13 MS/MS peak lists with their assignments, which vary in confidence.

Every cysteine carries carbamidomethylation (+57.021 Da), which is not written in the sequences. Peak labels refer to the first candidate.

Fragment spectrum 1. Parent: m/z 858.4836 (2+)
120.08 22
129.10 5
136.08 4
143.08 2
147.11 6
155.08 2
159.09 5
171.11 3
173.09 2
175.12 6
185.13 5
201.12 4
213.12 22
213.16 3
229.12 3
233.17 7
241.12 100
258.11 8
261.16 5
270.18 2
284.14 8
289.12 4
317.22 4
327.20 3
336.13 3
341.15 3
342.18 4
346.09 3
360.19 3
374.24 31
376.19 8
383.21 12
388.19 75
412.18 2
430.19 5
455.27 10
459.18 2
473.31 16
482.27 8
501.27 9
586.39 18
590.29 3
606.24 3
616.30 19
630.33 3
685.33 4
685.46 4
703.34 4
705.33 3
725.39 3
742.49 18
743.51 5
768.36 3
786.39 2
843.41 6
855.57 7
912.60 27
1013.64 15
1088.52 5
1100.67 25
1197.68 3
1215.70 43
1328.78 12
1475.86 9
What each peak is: no ion series assigned
Putative IDs: no confident match
Observed mass: 1714.953 Da

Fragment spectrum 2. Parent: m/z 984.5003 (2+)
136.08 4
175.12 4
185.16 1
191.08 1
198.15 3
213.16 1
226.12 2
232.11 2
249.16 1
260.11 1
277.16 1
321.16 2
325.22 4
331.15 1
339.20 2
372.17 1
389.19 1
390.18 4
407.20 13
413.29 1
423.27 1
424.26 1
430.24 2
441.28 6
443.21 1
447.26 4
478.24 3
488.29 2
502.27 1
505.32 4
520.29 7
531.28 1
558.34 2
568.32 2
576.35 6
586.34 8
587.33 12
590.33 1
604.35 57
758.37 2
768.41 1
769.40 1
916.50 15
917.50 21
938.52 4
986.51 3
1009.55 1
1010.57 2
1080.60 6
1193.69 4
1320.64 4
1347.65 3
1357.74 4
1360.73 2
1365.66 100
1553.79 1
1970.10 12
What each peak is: no ion series assigned
Putative IDs: none found
Observed mass: 1966.986 Da

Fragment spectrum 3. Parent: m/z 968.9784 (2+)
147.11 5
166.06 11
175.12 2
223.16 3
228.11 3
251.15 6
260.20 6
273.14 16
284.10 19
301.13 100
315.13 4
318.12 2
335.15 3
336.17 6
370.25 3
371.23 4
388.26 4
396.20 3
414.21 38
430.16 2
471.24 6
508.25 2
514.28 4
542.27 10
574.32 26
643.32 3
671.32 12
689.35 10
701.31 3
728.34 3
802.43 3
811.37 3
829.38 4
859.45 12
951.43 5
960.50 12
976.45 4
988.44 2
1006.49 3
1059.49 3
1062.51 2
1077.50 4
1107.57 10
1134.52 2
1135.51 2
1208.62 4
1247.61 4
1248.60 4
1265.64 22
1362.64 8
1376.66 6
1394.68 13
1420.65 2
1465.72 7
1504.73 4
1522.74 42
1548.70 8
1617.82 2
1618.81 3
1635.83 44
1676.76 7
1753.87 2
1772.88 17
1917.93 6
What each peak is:
  147.11 y1
  260.20 y2
  388.26 y3
  574.32 y5
  689.35 y6
  802.43 y7
  859.45 y8
  960.50 y9
  1107.57 y10
  1208.62 y11
  1265.64 y12
  1394.68 y13
  1465.72 y14
  1522.74 y15
  1635.83 y16
  1772.88 y17
  301.13 b2
  414.21 b3
  471.24 b4
  542.27 b5
  671.32 b6
  728.34 b7
  829.38 b8
  976.45 b9
  1077.50 b10
  1134.52 b11
  1247.61 b12
  1362.64 b13
  1548.70 b15
  1676.76 b16
  370.25 y3-H2O
  371.23 y3-NH3
  1248.60 y12-NH3
  1504.73 y15-H2O
  1617.82 y16-H2O
  1618.81 y16-NH3
  396.20 b3-H2O
  811.37 b8-H2O
  1059.49 b10-H2O
  273.14 a2
  514.28 a5
  643.32 a6
  223.16 int(HL-CO)
  251.15 int(HL)
  315.13 int(GEQ)
  430.16 int(DGEQ)
Putative IDs:
#1 YHLGAEGTFTGLDGEQIK as its M+1 isotope - fairly confident
Formula: C86H130N22O29 | Monoisotopic mass: 1934.9374 Da | Bond coverage: 16 of 17 | Observed mass: 1935.942 Da (M+1 peak)

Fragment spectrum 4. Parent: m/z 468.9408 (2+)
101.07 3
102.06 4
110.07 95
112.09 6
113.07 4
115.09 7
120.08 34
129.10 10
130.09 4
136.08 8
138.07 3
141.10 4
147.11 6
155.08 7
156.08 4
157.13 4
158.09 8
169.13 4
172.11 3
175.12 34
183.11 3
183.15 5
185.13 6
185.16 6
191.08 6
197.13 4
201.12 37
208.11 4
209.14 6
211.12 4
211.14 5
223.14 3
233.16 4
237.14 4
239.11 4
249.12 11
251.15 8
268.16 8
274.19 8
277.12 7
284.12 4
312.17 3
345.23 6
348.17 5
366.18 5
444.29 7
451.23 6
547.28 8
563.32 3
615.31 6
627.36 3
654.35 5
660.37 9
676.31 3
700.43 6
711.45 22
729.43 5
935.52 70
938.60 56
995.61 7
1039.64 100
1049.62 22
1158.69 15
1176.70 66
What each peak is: no ion series assigned
Putative IDs: unknown
Observed mass: 935.867 Da

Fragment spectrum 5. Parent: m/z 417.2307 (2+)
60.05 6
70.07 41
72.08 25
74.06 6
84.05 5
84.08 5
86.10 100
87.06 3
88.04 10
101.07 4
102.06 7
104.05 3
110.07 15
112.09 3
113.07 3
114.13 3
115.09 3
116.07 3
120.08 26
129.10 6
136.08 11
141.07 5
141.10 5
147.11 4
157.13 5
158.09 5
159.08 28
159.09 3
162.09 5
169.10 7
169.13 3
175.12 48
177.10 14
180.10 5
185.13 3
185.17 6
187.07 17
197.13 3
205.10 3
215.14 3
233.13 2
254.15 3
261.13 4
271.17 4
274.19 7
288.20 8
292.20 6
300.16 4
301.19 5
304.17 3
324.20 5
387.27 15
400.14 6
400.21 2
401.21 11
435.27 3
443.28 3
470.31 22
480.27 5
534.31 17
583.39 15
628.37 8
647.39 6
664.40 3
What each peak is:
  175.12 y1
  274.19 y2
  387.27 y3
  534.31 y4
  647.39 y5
  324.20 y5(2+)
  187.07 b2
  300.16 b3
  158.09 y1-NH3
  470.31 y4-CH4SO
  583.39 y5-CH4SO
  292.20 y5-CH4SO(2+)
  88.04 a1
  159.08 a2
  157.13 int(AL-CO)
  185.13 int(AL)
  233.13 int(LM[+15.9949]-CO)
  261.13 int(LM[+15.9949])
  72.08 imm(V)
  86.10 imm(L/I)
  104.05 imm(M)
  112.09 imm(R-NH3)
Putative IDs:
#1 DALM[+15.9949]LVR - leaning
Observed mass: 832.447 Da

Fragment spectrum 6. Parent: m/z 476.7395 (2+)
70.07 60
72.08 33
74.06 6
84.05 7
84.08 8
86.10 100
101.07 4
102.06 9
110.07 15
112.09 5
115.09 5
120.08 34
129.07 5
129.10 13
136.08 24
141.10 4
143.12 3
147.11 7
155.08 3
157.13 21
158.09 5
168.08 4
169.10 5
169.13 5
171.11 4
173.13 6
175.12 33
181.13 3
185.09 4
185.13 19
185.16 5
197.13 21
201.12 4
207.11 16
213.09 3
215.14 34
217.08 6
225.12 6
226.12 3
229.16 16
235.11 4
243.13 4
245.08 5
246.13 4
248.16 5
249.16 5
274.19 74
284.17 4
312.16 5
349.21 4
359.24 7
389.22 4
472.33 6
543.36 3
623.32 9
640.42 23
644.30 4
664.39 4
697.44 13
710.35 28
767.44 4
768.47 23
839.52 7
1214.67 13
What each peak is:
  175.12 y1
  274.19 y2
  389.22 y3
  623.32 y5
  312.16 y5(2+)
  710.35 y6
  243.13 b2
  158.09 y1-NH3
  225.12 b2-H2O
  102.06 a1
  215.14 a2
  173.13 int(LS-CO)
  201.12 int(LS)
  207.11 int(SF-CO)
  235.11 int(SF)
  72.08 imm(V)
  84.05 imm(E-H2O)
  86.10 imm(L/I)
  112.09 imm(R-NH3)
  120.08 imm(F)
Putative IDs:
#1 ELSFSDVR - leaning
Observed mass: 951.464 Da

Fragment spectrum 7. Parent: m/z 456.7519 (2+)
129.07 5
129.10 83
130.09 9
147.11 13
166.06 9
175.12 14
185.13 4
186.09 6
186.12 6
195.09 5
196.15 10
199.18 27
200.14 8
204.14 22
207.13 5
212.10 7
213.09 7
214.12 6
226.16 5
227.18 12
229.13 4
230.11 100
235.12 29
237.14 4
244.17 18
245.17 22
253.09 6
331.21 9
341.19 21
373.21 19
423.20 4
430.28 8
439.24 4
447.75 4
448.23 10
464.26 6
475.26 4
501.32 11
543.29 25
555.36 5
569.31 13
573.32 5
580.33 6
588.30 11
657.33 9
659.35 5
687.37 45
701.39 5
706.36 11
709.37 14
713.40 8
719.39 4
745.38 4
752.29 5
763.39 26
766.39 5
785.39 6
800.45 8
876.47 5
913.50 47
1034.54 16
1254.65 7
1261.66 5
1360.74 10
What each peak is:
  147.11 y1
  204.14 y2
  580.33 b4
  709.37 b5
  766.39 b6
  129.10 y1-H2O
  130.09 y1-NH3
  186.12 y2-H2O
  439.24 a3
  447.75 parent-H2O(2+)
Putative IDs:
#1 RFYLEGK - tentative
Observed mass: 911.489 Da

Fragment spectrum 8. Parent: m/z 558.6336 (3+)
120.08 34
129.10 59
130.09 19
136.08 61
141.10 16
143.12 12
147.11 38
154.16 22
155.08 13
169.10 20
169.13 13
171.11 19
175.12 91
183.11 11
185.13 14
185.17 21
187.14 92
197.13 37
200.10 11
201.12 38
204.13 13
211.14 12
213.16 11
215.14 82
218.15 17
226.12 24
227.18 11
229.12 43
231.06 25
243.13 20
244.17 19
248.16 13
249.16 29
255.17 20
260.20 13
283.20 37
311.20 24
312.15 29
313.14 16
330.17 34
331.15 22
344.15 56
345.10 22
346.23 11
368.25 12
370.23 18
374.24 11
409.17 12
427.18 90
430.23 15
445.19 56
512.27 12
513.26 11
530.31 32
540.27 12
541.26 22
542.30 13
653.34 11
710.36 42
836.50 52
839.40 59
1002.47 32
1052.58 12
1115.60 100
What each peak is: no ion series assigned
Putative IDs: no reliable match
Observed mass: 1672.879 Da

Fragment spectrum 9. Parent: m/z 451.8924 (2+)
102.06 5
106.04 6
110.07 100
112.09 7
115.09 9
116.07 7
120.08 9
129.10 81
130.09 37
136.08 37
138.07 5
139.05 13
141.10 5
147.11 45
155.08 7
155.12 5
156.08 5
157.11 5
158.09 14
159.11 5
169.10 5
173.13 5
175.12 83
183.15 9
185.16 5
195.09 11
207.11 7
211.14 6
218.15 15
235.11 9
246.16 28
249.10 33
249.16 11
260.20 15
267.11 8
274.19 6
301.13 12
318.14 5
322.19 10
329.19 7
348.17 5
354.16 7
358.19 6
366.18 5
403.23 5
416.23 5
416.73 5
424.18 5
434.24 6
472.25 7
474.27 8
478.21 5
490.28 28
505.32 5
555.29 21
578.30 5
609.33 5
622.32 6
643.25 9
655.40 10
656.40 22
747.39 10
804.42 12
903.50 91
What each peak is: no ion series assigned
Putative IDs: unknown
Observed mass: 901.770 Da

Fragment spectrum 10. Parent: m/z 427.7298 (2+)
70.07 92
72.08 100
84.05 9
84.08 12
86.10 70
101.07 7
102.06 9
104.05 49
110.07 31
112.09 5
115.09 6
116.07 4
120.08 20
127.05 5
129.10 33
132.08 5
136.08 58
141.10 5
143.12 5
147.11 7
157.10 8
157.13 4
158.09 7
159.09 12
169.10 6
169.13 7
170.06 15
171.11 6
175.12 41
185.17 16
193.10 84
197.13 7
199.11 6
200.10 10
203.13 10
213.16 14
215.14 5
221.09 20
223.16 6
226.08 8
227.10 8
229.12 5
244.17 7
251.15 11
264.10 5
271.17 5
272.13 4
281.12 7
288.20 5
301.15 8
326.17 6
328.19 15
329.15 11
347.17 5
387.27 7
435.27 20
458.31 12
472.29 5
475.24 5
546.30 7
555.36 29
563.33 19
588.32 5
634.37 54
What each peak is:
  175.12 y1
  288.20 y2
  435.27 y3
  563.33 y4
  634.37 y5
  221.09 b2
  158.09 y1-NH3
  271.17 y2-NH3
  546.30 y4-NH3
  193.10 a2
  347.17 int(AQF)
  84.05 imm(Q-NH3)
  86.10 imm(L/I)
  101.07 imm(Q)
  112.09 imm(R-NH3)
  120.08 imm(F)
  136.08 imm(Y)
Putative IDs:
#1 GYAQFLR - fairly confident
Formula: C40H59N11O10 | Monoisotopic mass: 853.4446 Da | Bond coverage: 5 of 6 | Taxon: Streptomyces rimosus | Observed mass: 853.445 Da

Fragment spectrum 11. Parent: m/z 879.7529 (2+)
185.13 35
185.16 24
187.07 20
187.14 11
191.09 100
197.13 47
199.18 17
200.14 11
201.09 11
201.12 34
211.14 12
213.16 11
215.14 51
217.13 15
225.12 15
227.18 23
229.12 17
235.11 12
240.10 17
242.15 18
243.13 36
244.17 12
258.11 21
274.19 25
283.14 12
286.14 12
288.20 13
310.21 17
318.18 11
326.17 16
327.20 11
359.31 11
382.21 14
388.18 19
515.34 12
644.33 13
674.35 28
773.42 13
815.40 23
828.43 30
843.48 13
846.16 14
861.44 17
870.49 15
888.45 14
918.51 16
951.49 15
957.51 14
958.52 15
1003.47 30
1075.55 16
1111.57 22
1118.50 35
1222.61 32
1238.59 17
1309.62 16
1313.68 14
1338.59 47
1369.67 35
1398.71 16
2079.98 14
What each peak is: no ion series assigned
Putative IDs: not identified
Observed mass: 1757.491 Da

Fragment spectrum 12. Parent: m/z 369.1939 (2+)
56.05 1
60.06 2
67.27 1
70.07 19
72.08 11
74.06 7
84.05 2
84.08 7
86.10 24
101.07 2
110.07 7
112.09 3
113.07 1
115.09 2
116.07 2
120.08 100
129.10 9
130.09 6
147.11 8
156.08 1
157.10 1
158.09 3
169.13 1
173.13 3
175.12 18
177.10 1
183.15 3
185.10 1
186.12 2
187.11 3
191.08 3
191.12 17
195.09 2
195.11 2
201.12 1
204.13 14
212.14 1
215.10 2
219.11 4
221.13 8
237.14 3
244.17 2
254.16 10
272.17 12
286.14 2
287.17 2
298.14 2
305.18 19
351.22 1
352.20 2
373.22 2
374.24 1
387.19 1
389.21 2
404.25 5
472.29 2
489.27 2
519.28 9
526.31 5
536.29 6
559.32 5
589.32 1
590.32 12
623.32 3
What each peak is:
  147.11 y1
  204.13 y2
  305.18 y3
  404.25 y4
  519.28 y5
  590.32 y6
  219.11 b2
  129.10 y1-H2O
  130.09 y1-NH3
  186.12 y2-H2O
  187.11 y2-NH3
  287.17 y3-H2O
  191.12 a2
  173.13 int(VT-CO)
  201.12 int(VT)
  215.10 int(DV)
  286.14 int(ADV)
  387.19 int(ADVT)
  72.08 imm(V)
  74.06 imm(T)
  84.08 imm(K-NH3)
  120.08 imm(F)
Putative IDs:
#1 FADVTGK - confident
Formula: C33H52N8O11 | Monoisotopic mass: 736.3756 Da | Bond coverage: 6 of 6 | Taxon: Streptomyces rimosus | Observed mass: 736.373 Da

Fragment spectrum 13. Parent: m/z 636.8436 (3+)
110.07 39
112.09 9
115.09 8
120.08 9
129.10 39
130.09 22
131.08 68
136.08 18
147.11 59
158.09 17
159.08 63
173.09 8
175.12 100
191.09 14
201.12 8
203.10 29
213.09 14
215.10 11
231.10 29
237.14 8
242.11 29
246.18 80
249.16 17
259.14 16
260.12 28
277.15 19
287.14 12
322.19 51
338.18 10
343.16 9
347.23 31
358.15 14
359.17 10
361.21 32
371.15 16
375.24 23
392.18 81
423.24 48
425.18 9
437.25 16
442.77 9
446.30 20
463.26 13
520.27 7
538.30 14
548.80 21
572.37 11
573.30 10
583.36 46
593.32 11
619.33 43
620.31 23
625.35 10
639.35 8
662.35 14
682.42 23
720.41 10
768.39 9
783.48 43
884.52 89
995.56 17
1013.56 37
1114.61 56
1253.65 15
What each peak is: no ion series assigned
Putative IDs: no confident match
Observed mass: 1907.509 Da

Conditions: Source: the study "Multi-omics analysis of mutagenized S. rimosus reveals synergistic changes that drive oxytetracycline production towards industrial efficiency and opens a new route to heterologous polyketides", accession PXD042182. Species: Streptomyces rimosus subsp. rimosus. Digested with trypsin. Which instrument? Q Exactive HF. Multiply charged fragments may be listed at their singly charged m/z, since the data were charge-deconvoluted.